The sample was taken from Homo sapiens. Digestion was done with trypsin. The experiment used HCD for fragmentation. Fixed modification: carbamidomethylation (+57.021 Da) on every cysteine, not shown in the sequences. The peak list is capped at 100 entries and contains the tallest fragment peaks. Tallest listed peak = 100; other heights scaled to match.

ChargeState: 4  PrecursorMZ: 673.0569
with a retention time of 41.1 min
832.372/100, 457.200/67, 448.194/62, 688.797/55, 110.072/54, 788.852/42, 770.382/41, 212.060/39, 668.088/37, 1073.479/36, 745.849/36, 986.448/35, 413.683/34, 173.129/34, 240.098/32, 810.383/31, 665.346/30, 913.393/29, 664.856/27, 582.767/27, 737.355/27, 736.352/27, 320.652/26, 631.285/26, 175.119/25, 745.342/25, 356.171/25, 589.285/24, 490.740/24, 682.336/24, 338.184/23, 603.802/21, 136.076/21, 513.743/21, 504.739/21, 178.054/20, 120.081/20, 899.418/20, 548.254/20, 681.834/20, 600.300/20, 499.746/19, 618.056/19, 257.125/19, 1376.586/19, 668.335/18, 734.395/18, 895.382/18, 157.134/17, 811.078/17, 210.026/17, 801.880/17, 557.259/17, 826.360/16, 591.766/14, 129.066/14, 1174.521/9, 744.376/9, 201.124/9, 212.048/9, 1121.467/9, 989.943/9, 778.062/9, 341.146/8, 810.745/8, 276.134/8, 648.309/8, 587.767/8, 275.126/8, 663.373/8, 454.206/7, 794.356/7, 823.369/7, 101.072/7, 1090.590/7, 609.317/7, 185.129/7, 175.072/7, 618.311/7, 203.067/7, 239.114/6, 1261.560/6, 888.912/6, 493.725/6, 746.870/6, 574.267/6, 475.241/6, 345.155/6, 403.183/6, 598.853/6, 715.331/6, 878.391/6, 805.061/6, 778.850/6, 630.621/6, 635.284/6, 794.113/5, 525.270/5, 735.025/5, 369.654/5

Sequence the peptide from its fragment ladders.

The precursor m/z of 673.0569 at charge 4+ translates to a neutral mass of 2688.198 Da.

Start at 19.018 (water plus a proton) and follow the y series from the C-terminus:
y1 175.119: +156.101 = R
y2 338.184: +163.065 = Y
y3 475.241: +137.057 = H
y4 589.285: +114.044 = N
y5 736.352: +147.067 = F
y6 899.418: +163.066 = Y
y7 986.448: +87.030 = S
y8 1073.479: +87.031 = S
y9 1174.521: +101.042 = T
y10 1261.560: +87.039 = S
y11 1376.586: +115.026 = D
Last y ion to whole peptide (MH+): 1312.62 = residues not identified by this step

b ladder, read from the N-terminal end, beginning with a proton (1.007):
b2 275.126: +274.119 = maybe H + H
b4 525.270: +250.144 = a gap that fits H + L/I (order open)
b(n) 826.360: +301.090 = a gap that fits D + W (order open)
b(n) 913.393: +87.033 = S

Given the precursor mass, the b ion at 913.393 and the y ion at 1376.586 break bonds that are 400.23 apart: residues not identified by this step

Result: [gap 274.119][gap 250.144][gap 301.090]S[gap 400.23]DSTSSYFNHYR, incomplete where a mass is shown.

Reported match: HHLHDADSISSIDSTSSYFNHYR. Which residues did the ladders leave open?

274.119 = HH (calculated 274.118)
250.144 = LH (calculated 250.143)
301.090 = DAD (calculated 301.091)
400.23 = ISSI (calculated 400.232)
Its calculated mass is 2688.195 Da, and the precursor gives 2688.198.

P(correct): 99%
Fragment annotation: 832.37 y(14) 2+, 457.20 b(8) 2+, 448.19 b(8)-H2O 2+, 688.80 y(11) 2+, 110.07 immonium H, 788.85 y(13) 2+, 1073.48 y(8), 745.85 y(12) 2+ M+1, 986.45 y(7), 413.68 b(7) 2+, 173.13 int SI-CO, 913.39 b(8), 736.35 y(5), 320.65 b(5) 2+, 631.29 y(10) 2+, 175.12 y(1), 745.34 y(12) 2+, 356.17 b(6) 2+, 589.29 y(4), 338.18 y(2), 136.08 immonium Y, 513.74 b(9) 2+, 504.74 b(9)-H2O 2+, 120.08 immonium F, 899.42 y(6), 548.25 b(10)-H2O 2+, 1376.59 y(11), 895.38 b(8)-H2O, 557.26 b(10) 2+, 826.36 b(7), 591.77 b(11)-H2O 2+, 1174.52 y(9), 201.12 int SI, 989.94 y(17) 2+, 648.31 b(12)-H2O 2+, 587.77 y(9) 2+, 275.13 b(2), 823.37 y(14)-H2O 2+, 175.07 int SS, 203.07 int DS, 1261.56 y(10), 888.91 y(15) 2+, 493.73 y(7) 2+, 475.24 y(3), 403.18 int DSIS, 525.27 b(4)